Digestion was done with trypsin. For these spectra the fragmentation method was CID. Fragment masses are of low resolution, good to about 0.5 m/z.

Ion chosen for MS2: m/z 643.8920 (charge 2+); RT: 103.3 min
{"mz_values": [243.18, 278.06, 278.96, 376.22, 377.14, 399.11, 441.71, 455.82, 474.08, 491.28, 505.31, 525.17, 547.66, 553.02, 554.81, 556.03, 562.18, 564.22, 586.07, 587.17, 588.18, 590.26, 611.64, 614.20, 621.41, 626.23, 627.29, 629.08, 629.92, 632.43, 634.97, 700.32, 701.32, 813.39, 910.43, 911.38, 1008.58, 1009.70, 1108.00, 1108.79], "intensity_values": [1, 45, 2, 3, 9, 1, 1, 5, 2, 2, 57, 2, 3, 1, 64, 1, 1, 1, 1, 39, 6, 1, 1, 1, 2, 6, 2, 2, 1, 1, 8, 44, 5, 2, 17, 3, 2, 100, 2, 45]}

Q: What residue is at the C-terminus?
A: C, cysteine.

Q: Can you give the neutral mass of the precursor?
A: Result 1285.769 Da; calc: (m/z − 1.00728) × 2.

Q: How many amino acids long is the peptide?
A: It has 9 residues.

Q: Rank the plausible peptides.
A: [TMT6plex]-MIILPLVVC[Carbamidomethyl]
Confidence: 99%

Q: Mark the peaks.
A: y2 278.06; y3 377.14; y5 587.17; y6 700.32; b6 910.43; b7 1009.70; b8 1108.79; parent-18^2+ 634.97; y5 isotope 588.18; y6 isotope 701.32; b6 isotope 911.38

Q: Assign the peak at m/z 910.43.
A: mz=910.43; ion=b6; description=the first 6 residues (MIILPL), charge 1+

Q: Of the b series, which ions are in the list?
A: b6, b7 and b8.